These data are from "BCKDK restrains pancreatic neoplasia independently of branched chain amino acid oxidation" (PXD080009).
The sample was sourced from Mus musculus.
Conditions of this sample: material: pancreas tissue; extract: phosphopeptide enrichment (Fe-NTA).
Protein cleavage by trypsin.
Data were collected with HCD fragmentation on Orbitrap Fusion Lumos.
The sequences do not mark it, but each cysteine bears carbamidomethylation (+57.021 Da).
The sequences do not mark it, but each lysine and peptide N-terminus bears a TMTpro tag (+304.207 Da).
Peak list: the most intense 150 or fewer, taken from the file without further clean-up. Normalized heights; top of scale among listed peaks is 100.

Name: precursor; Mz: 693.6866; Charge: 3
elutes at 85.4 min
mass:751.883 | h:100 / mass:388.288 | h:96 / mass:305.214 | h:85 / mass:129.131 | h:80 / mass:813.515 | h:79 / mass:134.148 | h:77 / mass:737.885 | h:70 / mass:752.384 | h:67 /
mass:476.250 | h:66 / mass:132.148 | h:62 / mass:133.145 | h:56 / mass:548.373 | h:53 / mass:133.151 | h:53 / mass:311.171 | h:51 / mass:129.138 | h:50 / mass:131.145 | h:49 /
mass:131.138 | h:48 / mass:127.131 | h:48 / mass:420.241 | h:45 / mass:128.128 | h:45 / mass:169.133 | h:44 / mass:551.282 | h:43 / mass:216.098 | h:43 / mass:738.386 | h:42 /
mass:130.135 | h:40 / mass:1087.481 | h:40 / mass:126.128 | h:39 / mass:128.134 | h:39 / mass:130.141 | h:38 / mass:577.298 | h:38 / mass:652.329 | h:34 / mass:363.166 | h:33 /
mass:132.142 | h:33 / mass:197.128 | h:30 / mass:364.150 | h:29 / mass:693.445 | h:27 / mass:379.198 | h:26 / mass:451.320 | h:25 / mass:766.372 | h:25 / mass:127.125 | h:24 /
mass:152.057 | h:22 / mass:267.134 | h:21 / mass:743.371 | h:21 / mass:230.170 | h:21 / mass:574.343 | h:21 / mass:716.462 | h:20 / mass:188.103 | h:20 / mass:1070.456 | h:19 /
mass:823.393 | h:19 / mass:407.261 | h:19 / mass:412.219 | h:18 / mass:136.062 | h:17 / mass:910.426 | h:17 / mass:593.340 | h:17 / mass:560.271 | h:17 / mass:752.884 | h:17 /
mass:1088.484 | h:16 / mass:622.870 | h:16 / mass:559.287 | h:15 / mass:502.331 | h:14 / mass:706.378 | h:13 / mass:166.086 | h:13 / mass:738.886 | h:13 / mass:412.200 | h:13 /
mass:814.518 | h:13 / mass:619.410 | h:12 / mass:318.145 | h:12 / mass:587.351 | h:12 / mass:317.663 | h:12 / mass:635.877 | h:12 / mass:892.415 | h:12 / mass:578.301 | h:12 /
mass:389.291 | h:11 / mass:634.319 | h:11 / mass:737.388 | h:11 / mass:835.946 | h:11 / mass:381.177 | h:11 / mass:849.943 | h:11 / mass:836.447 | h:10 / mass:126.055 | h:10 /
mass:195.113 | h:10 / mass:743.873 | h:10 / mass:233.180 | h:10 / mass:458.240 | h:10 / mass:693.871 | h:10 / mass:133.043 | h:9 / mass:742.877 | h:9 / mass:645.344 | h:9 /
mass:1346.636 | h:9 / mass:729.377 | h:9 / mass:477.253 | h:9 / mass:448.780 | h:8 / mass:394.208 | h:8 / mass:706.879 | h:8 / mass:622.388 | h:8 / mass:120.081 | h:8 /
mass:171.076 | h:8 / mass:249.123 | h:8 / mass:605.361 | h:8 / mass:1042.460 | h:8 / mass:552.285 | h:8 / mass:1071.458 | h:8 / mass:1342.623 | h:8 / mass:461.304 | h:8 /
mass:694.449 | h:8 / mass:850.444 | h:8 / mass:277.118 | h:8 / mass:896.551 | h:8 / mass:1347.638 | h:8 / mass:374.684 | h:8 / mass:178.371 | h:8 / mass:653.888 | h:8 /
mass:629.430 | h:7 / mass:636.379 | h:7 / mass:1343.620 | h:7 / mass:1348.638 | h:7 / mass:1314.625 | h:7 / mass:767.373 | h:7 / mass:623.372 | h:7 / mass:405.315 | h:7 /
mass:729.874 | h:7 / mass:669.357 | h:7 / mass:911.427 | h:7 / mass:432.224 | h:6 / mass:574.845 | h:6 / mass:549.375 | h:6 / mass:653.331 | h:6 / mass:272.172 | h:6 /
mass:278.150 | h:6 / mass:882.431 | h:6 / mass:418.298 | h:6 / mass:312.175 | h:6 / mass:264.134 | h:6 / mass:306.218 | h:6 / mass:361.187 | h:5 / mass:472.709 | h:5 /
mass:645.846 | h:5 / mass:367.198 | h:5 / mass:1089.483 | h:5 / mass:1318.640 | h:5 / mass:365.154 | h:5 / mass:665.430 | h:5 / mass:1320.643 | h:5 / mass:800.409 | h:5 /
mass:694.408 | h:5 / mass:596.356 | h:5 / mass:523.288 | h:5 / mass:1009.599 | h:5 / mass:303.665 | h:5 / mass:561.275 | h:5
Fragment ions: 166.086 -> y1; 267.134 -> y2; 381.177 -> y3; 577.298 -> y5; 1009.599 -> y6; 420.241 -> b1; 551.282 -> b2; 652.329 -> b3; 766.372 -> b4; 823.393 -> b5; 910.426 -> b6; 1070.456 -> b7; 751.883 -> b8(2+); 800.409 -> b9(2+); 849.943 -> b10(2+); 249.123 -> y2-H2O; 363.166 -> y3-H2O; 364.150 -> y3-NH3; 559.287 -> y5-H2O; 560.271 -> y5-NH3; 634.319 -> b3-H2O; 892.415 -> b6-H2O; 742.877 -> b8-H2O(2+); 743.371 -> b8-NH3(2+); 523.288 -> a2; 882.431 -> a6; 1042.460 -> a7; 311.171 -> internal-PVN; 412.219 -> internal-PVNT; 629.430 -> internal-KPV; 737.388 -> internal-GSCK; 120.081 -> Imm-F; 133.043 -> Imm-C(cam); 305.214 -> tag ion; 126.128 -> tag reporter; 127.125 -> tag reporter; 127.131 -> tag reporter; 128.128 -> tag reporter; 128.134 -> tag reporter; 129.131 -> tag reporter; 129.138 -> tag reporter; 130.135 -> tag reporter; 130.141 -> tag reporter; 131.138 -> tag reporter; 131.145 -> tag reporter; 132.142 -> tag reporter; 132.148 -> tag reporter; 133.145 -> tag reporter; 133.151 -> tag reporter; 134.148 -> tag reporter; 306.218 -> tag ion+i; 312.175 -> internal-PVN+i; 365.154 -> y3-NH3+i; 552.285 -> b2+i; 561.275 -> y5-NH3+i; 578.301 -> y5+i; 653.331 -> b3+i; 743.873 -> b8-NH3(2+)+i; 752.384 -> b8(2+)+i; 752.884 -> b8(2+)+2i; 767.373 -> b4+i; 850.444 -> b10(2+)+i; 911.427 -> b6+i; 1071.458 -> b7+i
Best candidate: DMTNGSCKPVNTF - very strong
Elemental formula: C76[13C]14H145N19[15N]4O28S2; Intensity explained: 56%; Cleavage: one end was not made by the enzyme